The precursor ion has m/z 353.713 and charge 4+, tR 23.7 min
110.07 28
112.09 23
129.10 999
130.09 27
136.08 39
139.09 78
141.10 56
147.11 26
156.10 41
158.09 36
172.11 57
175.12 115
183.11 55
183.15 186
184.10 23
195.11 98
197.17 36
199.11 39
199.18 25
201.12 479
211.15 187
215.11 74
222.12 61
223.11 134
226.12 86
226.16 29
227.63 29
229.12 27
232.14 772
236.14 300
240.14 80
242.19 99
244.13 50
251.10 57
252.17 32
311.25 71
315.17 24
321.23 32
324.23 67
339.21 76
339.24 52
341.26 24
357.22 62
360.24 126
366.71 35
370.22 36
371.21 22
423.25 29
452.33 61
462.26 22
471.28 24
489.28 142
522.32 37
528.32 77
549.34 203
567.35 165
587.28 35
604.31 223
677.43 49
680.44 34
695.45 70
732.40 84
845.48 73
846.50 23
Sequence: DIKPIIKDEKGR
Match confidence: very strong, 99%
Modifications: none
Explained intensity: 61%
Organism: Homo sapiens
Measured neutral mass: 1410.823 Da
Order not fixed by the main ion series: D1-I2, P4-I5
Fragment annotation: y2 at 232.14; a2 at 201.12; y4-H2O²⁺ at 236.14; y5 at 604.31; b5-H2O at 549.34; int. PI at 211.15; int. PI-CO at 183.15; b5 at 567.35; y4 at 489.28; y3 at 360.24; y1 at 175.12; int. IK at 242.19; y6 at 732.40; y9²⁺ at 528.32; b3-H2O at 339.21; y2-NH3 at 215.11; y7 at 845.48; int. PII at 324.23; b3 at 357.22; y3-NH3²⁺ at 172.11; int. IKP at 339.24; int. KD at 244.13; y1-NH3 at 158.09; y6²⁺ at 366.71; y5-NH3 at 587.28; b6 at 680.44; y7²⁺ at 423.25; int. KP at 226.16; b2 at 229.12; int. EKG at 315.17; y8-NH3²⁺ at 471.28; immonium R-NH3 at 112.09

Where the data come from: The sample analysed here came from Homo sapiens. Enzymatic digestion was performed using trypsin. Ion dissociation was performed by HCD.